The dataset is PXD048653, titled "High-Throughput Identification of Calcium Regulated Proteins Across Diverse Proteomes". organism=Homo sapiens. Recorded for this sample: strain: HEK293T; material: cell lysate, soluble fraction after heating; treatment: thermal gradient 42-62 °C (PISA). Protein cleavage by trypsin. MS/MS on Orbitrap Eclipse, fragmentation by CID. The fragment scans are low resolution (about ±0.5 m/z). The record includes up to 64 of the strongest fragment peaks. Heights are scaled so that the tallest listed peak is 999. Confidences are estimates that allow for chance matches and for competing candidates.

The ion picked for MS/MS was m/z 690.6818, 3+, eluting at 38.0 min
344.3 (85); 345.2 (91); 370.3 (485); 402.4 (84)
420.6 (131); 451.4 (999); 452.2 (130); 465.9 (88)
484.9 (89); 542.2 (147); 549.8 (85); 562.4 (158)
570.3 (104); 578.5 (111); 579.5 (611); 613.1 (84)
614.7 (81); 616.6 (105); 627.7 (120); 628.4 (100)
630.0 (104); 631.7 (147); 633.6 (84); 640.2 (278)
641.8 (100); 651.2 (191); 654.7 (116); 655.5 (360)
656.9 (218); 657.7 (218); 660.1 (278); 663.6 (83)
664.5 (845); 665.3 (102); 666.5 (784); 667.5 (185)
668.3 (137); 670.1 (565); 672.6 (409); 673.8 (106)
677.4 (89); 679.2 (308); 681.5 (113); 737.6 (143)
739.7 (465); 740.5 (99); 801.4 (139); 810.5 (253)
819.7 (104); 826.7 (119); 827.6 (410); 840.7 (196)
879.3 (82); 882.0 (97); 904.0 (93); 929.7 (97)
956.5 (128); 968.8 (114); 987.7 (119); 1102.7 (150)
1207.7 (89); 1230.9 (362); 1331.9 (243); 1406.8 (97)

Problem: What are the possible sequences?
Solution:
  [TMTpro]-M[Oxidation]VIYC[Carbamidomethyl]DQTC[Carbamidomethyl]QK[TMTpro] - almost certain

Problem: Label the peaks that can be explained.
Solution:
y3++	370.3
y1	451.4
y5++	484.9
y2-NH3	562.4
y2	579.5
b3	664.5
b8++	666.5
b9-H2O++	737.6
y3	739.7
y3 isotope	740.5
b4	827.6
y4	840.7
y5	968.8
b5	987.7
b6	1102.7
b7	1230.9
b8	1331.9
y8	1406.8

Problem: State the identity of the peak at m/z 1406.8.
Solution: Assignment for m/z 1406.8: y8, i.e. the last 8 residues (YCDQTCQK), charge 1+.

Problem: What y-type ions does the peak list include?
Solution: y1, y2, y3, y4, y5 and y8.

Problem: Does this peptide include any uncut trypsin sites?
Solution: None.

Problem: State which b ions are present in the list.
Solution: b3, b4, b5, b6, b7 and b8.